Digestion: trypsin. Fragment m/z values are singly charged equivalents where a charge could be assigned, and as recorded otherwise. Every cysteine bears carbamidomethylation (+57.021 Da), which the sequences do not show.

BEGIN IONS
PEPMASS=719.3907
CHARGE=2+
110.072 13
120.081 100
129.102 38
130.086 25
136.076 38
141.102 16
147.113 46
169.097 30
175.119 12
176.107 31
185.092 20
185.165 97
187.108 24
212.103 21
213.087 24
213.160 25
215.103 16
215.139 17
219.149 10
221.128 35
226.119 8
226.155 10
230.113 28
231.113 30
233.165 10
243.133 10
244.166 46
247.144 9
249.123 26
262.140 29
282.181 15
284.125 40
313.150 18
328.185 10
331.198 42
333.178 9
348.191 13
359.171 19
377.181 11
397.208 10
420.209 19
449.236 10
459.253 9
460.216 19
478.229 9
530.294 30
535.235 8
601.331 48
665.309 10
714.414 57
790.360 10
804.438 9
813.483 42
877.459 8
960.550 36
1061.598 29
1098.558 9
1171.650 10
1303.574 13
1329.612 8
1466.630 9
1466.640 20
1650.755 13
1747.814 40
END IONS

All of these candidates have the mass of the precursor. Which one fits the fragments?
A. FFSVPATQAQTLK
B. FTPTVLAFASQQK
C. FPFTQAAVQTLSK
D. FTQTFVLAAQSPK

Selected: D, FTQTFVLAAQSPK.

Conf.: 0.99
Peak assignments: 147.113 y1 | 244.166 y2 | 331.198 y3 | 459.253 y4 | 530.294 y5 | 601.331 y6 | 714.414 y7 | 813.483 y8 | 960.550 y9 | 1061.598 y10 | 249.123 b2 | 377.181 b3 | 478.229 b4 | 129.102 y1-18 | 130.086 y1-17 | 226.155 y2-18 | 1171.650 y11-18 | 231.113 b2-18 | 359.171 b3-18 | 460.216 b4-18 | 221.128 a2 | 185.092 internal SP | 185.165 internal VL-28 | 212.103 internal TQ-18 | 213.160 internal VL | 219.149 internal FV-28 | 230.113 internal TQ | 247.144 internal FV | 313.150 internal QSP | 348.191 internal TFV | 120.081 F immonium